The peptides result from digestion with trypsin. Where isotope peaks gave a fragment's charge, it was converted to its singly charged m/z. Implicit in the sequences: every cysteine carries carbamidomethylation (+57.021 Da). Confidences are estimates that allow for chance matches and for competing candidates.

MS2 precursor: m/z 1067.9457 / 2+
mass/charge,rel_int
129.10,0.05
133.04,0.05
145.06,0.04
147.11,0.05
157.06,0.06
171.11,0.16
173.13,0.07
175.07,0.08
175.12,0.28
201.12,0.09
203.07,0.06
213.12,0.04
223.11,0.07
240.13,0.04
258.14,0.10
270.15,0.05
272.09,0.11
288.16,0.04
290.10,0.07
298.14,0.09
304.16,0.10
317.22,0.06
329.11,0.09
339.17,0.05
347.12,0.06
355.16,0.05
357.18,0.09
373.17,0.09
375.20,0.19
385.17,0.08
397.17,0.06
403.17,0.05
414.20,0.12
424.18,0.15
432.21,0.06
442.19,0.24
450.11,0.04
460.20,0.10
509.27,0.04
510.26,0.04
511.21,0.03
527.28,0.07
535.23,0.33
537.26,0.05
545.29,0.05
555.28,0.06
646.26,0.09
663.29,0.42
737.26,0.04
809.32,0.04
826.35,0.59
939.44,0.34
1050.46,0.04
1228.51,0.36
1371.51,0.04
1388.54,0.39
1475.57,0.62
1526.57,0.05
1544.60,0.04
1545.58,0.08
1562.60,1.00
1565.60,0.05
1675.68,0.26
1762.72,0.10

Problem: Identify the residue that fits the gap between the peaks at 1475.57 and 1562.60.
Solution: Delta = 87.03; match: serine (S) (residue mass 87.03).

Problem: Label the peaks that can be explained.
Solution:
- 133.04: imm(C(cam))
- 145.06: internal-GS
- 157.06: internal-SS-18
- 171.11: b2
- 173.13: internal-SI-28
- 175.07: internal-SS
- 175.12: y1
- 201.12: internal-SI
- 203.07: internal-SN[+0.9840]
- 240.13: b3-18
- 258.14: b3
- 270.15: internal-SIS-18
- 272.09: internal-SN[+0.9840]S-18
- 288.16: internal-SIS
- 290.10: internal-SN[+0.9840]S
- 304.16: y2
- 347.12: internal-GSN[+0.9840]S
- 355.16: b4-18
- 373.17: b4
- 375.20: y3
- 432.21: a5
- 442.19: b5-18
- 450.11: internal-CCE
- 460.20: b5
- 535.23: y4
- 555.28: b6-18
- 646.26: y5-17
- 663.29: y5
- 809.32: y6-17
- 826.35: y6
- 939.44: y7
- 1050.46: y8-18
- 1228.51: y9
- 1371.51: y10-17
- 1388.54: y10
- 1475.57: y11
- 1544.60: y12-18
- 1545.58: y12-17
- 1562.60: y12
- 1675.68: y13
- 1762.72: y14

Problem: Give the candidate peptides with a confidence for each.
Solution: IGSN[+0.9840]SISSCCELYQCAER, confident